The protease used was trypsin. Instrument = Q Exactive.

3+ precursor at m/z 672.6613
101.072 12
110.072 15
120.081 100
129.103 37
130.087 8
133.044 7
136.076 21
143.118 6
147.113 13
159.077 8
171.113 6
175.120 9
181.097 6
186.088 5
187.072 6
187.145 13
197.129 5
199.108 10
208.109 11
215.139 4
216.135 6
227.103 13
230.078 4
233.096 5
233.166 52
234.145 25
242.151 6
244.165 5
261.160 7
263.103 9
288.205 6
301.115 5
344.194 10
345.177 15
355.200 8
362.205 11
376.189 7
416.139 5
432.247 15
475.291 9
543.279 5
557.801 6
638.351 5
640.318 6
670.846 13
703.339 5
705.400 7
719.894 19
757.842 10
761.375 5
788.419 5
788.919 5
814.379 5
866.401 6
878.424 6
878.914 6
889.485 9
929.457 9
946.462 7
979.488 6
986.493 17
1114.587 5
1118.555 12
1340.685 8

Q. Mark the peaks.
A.
147.113 → y1 +K
234.145 → y2 +S
362.205 → y3 +Q
475.291 → y4 +L
638.351 → y5 +Y
986.493 → y9
1114.587 → y10 +K
557.801 → y10^2
1340.685 → y12 +PE
670.846 → y12^2
878.424 → y16^2
261.160 → b2 +LF
376.189 → b3 +D
129.103 → y1-18
130.087 → y1-17
216.135 → y2-18
344.194 → y3-18
345.177 → y3-17
233.166 → a2
159.077 → internal-DA-28
186.088 → internal-AN
187.072 → internal-DA
199.108 → internal-PE-28
227.103 → internal-PE
230.078 → internal-ND
242.151 → internal-LQ
263.103 → internal-FD
301.115 → internal-DAN
355.200 → internal-PEK
416.139 → internal-DAND
101.072 → imm Q
120.081 → imm F
136.076 → imm Y

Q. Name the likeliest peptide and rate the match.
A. LFDANDPEKGGSFYLQSK, firm